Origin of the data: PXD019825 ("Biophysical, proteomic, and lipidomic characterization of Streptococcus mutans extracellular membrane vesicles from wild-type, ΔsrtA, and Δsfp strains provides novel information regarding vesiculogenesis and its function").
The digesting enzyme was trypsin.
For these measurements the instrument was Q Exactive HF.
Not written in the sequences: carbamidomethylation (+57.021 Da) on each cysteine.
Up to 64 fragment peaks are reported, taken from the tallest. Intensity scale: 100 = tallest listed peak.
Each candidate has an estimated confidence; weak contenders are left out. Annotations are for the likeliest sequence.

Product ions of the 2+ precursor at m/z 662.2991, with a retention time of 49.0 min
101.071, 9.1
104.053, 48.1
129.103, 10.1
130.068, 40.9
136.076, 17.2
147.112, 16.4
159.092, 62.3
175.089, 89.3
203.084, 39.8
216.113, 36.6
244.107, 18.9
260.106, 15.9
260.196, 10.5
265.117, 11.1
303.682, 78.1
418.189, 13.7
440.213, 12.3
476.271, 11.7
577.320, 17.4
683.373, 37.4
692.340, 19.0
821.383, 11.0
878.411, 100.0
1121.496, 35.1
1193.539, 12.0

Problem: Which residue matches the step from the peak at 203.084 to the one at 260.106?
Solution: That is a gap of 57.022, so it matches glycine (G) (residue mass 57.021).

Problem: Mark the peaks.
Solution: 147.112 y1; 260.196 y2; 476.271 y4; 577.320 y5; 692.340 y6; 821.383 y7; 878.411 y8; 1121.496 y10; 203.084 b2; 260.106 b3; 129.103 y1-H2O; 175.089 a2; 216.113 GW-CO internal; 244.107 GW internal; 104.053 M immonium; 159.092 W immonium

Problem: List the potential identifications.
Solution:
1. MAGWGEDTSEIK, very strong

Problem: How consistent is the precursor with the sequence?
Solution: Error in ppm: +1.8 (calculated m/z 662.2979).

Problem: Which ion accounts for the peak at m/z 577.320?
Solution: It is y5 at m/z 577.320: the last 5 residues (TSEIK), charge 1+.

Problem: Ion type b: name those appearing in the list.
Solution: b2 and b3.

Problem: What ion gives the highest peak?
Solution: m/z 878.411 is identified as y8, representing the last 8 residues (GEDTSEIK), charge 1+.